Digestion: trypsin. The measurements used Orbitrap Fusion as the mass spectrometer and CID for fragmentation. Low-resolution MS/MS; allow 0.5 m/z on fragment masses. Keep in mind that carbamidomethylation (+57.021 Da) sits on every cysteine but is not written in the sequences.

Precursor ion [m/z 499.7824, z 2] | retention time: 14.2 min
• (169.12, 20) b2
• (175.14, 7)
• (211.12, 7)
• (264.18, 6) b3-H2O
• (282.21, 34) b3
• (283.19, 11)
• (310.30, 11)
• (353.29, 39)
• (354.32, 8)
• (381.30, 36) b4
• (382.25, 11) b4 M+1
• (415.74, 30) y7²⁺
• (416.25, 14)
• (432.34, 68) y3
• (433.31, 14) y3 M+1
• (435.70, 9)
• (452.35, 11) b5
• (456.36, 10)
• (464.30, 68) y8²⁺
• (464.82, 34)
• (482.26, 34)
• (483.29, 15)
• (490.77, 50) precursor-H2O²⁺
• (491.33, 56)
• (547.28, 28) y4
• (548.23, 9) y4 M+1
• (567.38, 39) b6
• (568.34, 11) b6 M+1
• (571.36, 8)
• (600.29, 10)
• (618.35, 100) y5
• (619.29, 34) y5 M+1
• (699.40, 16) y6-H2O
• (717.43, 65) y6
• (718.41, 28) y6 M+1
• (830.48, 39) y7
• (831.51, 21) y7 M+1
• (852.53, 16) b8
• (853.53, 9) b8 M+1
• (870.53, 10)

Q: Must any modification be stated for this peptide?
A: No.

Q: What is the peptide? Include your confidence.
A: APLVADREK (confidence 99%)

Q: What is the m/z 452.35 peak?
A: The ion b5 gives the peak at m/z 452.35; it corresponds to the first 5 residues (APLVA), charge 1+.

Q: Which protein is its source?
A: Uncharacterized protein (AB1Y20_013471, A0AB34IHX3), residues 292 to 300.

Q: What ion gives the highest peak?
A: The peak at m/z 618.35 belongs to y5, i.e. the last 5 residues (ADREK), charge 1+.

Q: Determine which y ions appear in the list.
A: y3, y4, y5, y6, y7 and y8.